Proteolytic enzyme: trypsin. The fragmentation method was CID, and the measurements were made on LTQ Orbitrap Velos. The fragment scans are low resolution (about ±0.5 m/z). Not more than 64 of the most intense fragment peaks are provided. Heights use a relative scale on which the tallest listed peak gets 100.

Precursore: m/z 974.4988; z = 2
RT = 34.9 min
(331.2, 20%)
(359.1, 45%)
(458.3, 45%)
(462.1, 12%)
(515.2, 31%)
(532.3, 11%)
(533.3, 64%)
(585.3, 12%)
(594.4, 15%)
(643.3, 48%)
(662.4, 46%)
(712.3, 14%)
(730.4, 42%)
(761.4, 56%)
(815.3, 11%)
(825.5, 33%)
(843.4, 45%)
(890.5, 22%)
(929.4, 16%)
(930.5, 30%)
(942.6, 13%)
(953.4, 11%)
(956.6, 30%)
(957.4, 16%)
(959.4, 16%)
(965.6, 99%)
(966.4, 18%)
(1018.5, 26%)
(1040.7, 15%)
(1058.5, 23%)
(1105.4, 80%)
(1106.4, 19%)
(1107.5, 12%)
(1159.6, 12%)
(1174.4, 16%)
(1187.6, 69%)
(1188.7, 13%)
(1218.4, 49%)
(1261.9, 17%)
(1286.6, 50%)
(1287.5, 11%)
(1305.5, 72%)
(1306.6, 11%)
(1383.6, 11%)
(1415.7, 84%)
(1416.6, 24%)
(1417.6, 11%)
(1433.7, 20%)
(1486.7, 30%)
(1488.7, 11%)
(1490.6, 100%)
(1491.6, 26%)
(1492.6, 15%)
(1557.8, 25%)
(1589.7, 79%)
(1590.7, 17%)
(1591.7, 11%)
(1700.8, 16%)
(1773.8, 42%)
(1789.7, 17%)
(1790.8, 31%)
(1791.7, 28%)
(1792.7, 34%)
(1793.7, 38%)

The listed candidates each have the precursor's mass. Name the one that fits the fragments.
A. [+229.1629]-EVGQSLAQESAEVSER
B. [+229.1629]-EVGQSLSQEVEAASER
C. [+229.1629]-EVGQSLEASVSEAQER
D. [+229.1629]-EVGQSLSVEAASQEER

Option B: [+229.1629]-EVGQSLSQEVEAASER.

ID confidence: 99%
What each peak is: 1490.6 = y14, 965.6 = precursor-H2O 2+, 1415.7 = b11, 1105.4 = y10, 1589.7 = y15, 1305.5 = y12, 1187.6 = b9, 533.3 = y5, 761.4 = y7, 1286.6 = b10, 1218.4 = y11, 643.3 = b4, 662.4 = y6, 359.1 = b1, 458.3 = b2, 843.4 = b6, 730.4 = b5, 1773.8 = b15, 825.5 = b6-H2O, 515.2 = b3, 1486.7 = b12, 930.5 = b7, 1491.6 = y14 isotope, 1018.5 = y9, 1557.8 = b13, 1416.6 = b11 isotope, 1058.5 = b8, 890.5 = y8, 331.2 = a1, 1433.7 = y13, 1106.4 = y10 isotope, 1590.7 = y15 isotope, 712.3 = b5-H2O, 1188.7 = b9 isotope, 1159.6 = a9, 462.1 = y4, 1306.6 = y12 isotope, 815.3 = a6, 1287.5 = b10 isotope